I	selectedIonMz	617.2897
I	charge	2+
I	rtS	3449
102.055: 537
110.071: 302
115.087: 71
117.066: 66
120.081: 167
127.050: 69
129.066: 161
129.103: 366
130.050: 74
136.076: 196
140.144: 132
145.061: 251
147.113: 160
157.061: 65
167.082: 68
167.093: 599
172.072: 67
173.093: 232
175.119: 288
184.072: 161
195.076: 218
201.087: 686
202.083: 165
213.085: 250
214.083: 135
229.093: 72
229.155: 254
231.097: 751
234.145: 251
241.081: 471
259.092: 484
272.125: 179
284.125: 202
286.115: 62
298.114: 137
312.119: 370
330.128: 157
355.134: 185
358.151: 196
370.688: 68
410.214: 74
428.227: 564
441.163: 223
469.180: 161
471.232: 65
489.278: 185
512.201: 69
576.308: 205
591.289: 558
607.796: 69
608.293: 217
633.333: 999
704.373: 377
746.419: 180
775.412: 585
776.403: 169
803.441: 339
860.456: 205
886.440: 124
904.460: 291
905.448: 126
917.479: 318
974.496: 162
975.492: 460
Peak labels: [(102.055, "a1+"), (110.071, "immonium H"), (129.103, "y1-H2O+"), (136.076, "immonium Y"), (147.113, "y1+"), (173.093, "int(EA-CO)"), (201.087, "int(EA)"), (231.097, "a2+"), (234.145, "y2+"), (241.081, "b2-H2O+"), (259.092, "b2+"), (272.125, "int(AEA)"), (312.119, "b3-H2O+"), (330.128, "b3+"), (358.151, "int(YH[Carbamidomethyl])"), (410.214, "y3-H2O+"), (428.227, "y3+"), (441.163, "b4-H2O+"), (512.201, "b5-H2O+"), (591.289, "y4+"), (608.293, "parent-H2O++"), (704.373, "y5+"), (775.412, "y6+"), (886.440, "y7-H2O+"), (904.460, "y7+"), (975.492, "y8+")]
Peptide matches:
* EEAEALYH[Carbamidomethyl]SK: 0.90
Mods: carbamidomethylation on H8
Molecular formula: C53H80N14O20
Share of listed intensity explained: 55%
Bonds covered: 8 of 9
Source protein: Keratin, type II cytoskeletal 2 epidermal (KRT2, P35908)
Position in protein: 365-374
Order taken from the database: none

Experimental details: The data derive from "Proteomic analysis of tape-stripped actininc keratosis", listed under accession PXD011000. Species sampled: Homo sapiens. Sample conditions: material: skin stratum corneum (tape strip); clinical group: normal skin. Proteolysis was carried out with trypsin. The instrument in this experiment was Q Exactive; ions were fragmented by HCD.